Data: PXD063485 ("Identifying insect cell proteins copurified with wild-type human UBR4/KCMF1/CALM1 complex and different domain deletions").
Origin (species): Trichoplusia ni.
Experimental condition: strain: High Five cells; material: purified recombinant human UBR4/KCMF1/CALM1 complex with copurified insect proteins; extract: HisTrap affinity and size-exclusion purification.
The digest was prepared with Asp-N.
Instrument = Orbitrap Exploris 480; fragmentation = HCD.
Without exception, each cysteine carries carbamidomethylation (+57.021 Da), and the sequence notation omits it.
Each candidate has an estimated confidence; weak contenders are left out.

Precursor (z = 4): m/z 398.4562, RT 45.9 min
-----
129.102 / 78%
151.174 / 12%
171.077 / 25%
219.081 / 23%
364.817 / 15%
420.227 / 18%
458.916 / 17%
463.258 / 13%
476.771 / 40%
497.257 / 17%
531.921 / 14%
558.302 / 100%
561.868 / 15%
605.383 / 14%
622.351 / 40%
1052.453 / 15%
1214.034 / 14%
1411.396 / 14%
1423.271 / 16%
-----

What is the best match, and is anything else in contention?
1. TDMKYLERIHER: 99%

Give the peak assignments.
420.227  y6++
458.916  y10+++
476.771  y7++
497.257  y11+++
558.302  y8++
622.351  y9++